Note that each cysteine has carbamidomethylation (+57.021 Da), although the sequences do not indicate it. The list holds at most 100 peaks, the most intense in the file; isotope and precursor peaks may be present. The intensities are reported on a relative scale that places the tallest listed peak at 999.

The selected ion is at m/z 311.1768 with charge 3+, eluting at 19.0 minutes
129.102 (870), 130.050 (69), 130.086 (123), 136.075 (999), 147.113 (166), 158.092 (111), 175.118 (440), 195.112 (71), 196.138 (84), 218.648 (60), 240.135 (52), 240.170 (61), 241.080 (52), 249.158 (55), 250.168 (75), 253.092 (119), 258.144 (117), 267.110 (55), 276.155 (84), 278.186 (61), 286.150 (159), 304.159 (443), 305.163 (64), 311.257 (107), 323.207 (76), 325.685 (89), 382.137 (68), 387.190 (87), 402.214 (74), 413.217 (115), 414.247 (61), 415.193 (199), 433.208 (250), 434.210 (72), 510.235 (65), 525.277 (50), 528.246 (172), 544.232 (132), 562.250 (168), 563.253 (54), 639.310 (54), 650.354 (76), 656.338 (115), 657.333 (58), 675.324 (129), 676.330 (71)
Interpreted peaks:
y1 175.118
y2 304.159
y3 433.208
y4 562.250
y5 675.324
y6++ 402.214
b2++ 129.102
b4++ 250.168
y1-NH3 158.092
y2-H2O 286.150
y3-H2O 415.193
y4-H2O 544.232
y5-H2O 657.333
b2-NH3 240.170
y2 iso1 305.163
y3 iso1 434.210
y4 iso1 563.253
y5 iso1 676.330
Likeliest peptide: KKIEEER
Conf.: 75%
Competing matches: KKLEEER - 25%
The sequence fits with Ile and with Leu.
Precursor neutral mass: 930.509 Da

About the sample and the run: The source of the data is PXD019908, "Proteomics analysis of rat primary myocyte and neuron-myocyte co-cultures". Sample: Rattus norvegicus. The digestion used trypsin. The instrument was Q Exactive.